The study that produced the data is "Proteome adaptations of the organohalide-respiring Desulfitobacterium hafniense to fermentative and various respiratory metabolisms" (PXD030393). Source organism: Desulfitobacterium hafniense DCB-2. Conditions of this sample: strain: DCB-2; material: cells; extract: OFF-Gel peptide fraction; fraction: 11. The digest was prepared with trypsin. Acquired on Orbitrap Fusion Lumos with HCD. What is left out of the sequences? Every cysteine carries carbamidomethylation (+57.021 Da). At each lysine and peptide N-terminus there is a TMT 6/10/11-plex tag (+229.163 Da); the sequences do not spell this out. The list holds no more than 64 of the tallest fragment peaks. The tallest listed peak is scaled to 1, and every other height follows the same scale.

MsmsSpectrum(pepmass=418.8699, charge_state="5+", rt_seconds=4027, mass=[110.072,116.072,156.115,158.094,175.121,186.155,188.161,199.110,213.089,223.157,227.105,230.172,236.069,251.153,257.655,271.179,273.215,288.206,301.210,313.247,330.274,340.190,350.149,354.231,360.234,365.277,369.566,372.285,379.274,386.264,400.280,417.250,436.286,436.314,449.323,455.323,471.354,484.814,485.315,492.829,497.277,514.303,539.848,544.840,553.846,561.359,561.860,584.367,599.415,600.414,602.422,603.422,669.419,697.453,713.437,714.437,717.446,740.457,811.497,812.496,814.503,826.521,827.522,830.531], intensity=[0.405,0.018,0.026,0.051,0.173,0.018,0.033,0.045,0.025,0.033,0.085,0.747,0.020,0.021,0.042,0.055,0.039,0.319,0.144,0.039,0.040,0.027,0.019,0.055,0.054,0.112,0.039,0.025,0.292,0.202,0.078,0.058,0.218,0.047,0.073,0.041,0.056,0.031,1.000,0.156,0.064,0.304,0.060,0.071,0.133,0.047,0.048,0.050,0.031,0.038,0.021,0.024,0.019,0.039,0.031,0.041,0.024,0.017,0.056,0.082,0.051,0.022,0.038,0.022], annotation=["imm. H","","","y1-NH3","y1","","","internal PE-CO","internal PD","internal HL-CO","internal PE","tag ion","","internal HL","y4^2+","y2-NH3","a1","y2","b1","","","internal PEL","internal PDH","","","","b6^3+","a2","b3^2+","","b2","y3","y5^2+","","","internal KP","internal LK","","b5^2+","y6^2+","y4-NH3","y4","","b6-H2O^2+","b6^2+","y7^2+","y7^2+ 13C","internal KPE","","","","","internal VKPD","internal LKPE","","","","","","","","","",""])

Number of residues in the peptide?
Length: 12 residues.

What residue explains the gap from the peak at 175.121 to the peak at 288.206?
The gap amounts to 113.085; the matching residue is leucine or isoleucine (L/I) at residue mass 113.084.

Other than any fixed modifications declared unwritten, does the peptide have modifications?
No.

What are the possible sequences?
AVKPDHLKPELR [0.99]

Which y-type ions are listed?
y1, y2, y3, y4, y5, y6 and y7.